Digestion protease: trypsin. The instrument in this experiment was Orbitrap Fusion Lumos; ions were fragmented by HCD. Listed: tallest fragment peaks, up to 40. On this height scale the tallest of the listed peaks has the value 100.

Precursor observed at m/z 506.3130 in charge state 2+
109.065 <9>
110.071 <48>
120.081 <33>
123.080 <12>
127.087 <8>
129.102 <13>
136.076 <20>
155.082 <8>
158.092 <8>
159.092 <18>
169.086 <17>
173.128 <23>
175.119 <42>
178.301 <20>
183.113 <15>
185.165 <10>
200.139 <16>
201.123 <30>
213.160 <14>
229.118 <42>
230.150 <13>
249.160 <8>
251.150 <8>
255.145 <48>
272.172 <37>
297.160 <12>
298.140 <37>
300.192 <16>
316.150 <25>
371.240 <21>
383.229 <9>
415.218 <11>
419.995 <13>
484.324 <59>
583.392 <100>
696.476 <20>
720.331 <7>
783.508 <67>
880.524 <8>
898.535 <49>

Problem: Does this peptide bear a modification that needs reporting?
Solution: Modifications to report: none.

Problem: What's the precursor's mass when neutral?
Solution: Evaluating 2 × (m/z − 1.00728) gives 1010.611 Da.

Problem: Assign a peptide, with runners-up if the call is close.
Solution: IDSIVLVPR
Confidence: 0.99
Other possibilities: none close

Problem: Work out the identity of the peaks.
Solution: {"175.119": "y1", "272.172": "y2", "371.240": "y3", "484.324": "y4", "583.392": "y5", "696.476": "y6", "783.508": "y7", "898.535": "y8", "229.118": "b2", "316.150": "b3", "158.092": "y1-NH3", "255.145": "y2-NH3", "880.524": "y8-H2O", "298.140": "b3-H2O", "201.123": "a2", "185.165": "internal IV-CO", "213.160": "internal IV", "300.192": "internal SIV", "415.218": "internal DSIV"}

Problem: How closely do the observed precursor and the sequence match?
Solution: The expected m/z is 506.3135, making the error -1.0 ppm.

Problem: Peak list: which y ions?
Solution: y1, y2, y3, y4, y5, y6, y7 and y8.